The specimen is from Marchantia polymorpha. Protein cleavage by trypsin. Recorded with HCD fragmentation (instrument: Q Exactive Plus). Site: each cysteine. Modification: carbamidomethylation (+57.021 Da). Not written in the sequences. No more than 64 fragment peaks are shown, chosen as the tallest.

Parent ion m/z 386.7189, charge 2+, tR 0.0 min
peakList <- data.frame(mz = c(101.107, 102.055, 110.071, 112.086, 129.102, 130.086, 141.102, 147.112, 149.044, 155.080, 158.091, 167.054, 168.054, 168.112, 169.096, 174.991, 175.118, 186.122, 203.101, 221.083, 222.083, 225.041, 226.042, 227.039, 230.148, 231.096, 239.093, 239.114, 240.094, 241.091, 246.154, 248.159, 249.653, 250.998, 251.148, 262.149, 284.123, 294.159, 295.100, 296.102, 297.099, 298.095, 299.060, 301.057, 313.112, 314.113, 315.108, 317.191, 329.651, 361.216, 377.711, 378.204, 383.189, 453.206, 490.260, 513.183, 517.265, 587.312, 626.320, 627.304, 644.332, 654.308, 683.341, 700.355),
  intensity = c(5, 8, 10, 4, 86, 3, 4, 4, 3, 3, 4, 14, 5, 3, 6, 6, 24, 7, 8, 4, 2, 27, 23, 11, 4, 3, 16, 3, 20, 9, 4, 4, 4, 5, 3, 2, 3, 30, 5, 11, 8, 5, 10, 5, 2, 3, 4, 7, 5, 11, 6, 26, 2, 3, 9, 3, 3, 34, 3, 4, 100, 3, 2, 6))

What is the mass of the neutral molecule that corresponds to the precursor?
Neutral mass: 771.423 Da; formula: (m/z − 1.00728) × 2.

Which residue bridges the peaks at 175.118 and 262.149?
The step is 87.031; serine (S) has residue mass 87.032 and matches it.

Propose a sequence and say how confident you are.
KGPEVSR, probability 99%

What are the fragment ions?
| m/z | ion |
|---|---|
| 101.11 | a1 |
| 102.06 | E immonium |
| 112.09 | R-NH3 immonium |
| 155.08 | int(GP) |
| 158.09 | y1-NH3 |
| 168.11 | b2-H2O |
| 169.10 | b2-NH3 |
| 175.12 | y1 |
| 186.12 | b2 |
| 262.15 | y2 |
| 284.12 | int(GPE) |
| 294.16 | y5(2+) |
| 361.22 | y3 |
| 377.71 | p-H2O(2+) |
| 378.20 | p-NH3(2+) |
| 383.19 | int(GPEV) |
| 490.26 | y4 |
| 587.31 | y5 |
| 626.32 | y6-H2O |
| 627.30 | y6-NH3 |
| 644.33 | y6 |